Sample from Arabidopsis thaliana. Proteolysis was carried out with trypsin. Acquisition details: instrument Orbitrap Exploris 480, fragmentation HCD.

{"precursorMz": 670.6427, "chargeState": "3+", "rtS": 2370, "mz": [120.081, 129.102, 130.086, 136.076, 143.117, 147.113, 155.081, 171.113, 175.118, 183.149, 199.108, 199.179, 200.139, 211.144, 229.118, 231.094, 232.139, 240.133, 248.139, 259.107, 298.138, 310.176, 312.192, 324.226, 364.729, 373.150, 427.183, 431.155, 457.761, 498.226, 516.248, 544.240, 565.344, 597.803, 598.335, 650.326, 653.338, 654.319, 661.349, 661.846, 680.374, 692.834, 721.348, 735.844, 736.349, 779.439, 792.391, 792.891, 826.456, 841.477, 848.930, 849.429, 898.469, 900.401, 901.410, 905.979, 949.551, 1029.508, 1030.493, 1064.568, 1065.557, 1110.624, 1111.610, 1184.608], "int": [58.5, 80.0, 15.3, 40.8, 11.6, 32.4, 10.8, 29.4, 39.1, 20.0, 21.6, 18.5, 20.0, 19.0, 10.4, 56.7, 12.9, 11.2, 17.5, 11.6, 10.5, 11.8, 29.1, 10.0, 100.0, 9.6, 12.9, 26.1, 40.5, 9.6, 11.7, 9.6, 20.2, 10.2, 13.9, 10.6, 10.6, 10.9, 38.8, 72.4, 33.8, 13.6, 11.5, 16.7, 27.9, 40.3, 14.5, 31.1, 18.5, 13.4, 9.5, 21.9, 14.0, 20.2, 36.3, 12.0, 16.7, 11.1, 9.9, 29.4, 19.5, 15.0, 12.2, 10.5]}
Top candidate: EQLGSDDPAFTQAADAM[+15.9949]VK
Reliability: about even
Fragment annotation: immonium F 120.081, y1-H2O+ 129.102, y1-NH3+ 130.086, y1+ 147.113, b5-NH3+ 498.226, y6+ 650.326, y7+ 721.348, y8+ 849.429
Likely interfering peptide: QFDGLVDVYRK/2 at m/z 670.35, with y4+ 565.344, y5+ 680.374, y6+ 779.439, y8+ 949.551, y9+ 1064.568